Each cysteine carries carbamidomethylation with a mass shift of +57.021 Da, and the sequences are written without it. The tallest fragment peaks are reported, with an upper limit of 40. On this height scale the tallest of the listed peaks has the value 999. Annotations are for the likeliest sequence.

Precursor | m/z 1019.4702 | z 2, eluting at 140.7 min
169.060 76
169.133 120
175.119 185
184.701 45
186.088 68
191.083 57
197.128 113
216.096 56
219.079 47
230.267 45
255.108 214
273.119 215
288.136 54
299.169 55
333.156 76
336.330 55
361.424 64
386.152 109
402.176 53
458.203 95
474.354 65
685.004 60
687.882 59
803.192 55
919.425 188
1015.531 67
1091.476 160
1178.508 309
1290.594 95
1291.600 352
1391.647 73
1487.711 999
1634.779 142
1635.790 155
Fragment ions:
- 1487.711: y13+
- 1291.600: y11+
- 1178.508: y10+
- 273.119: b3+
- 255.108: b3-H2O+
- 919.425: y7+
- 175.119: y1+
- 1091.476: y9+
- 1635.790: y14+ isotope
- 1634.779: y14+
- 169.133: int. PV-CO
- 197.128: int. PV
- 386.152: b4-H2O+
- 169.060: b2-NH3+
- 186.088: b2+
- 191.083: int. SM-CO
- 216.096: int. QS
- 219.079: int. SM
Peptide call: GQSMFPVLSGDFFTYADR (confidence 0.99)
Mods: none | Calculated mass: 2036.9302 Da | Bonds covered: 9 of 17 | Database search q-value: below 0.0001 | Observed mass: 2036.926 Da | Stretches of unproven order: G1-Q2, P6-V7, G10-D11, F12-D17

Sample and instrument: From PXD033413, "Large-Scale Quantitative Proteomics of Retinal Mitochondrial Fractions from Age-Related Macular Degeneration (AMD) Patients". The specimen is from Homo sapiens. Conditions of this sample: material: retinal pigment epithelium, organelle-enriched fraction; clinical group: early AMD (Minnesota Grading System stage 2). The protein sample was treated with trypsin for digestion. Instrument of acquisition: Orbitrap Fusion Lumos.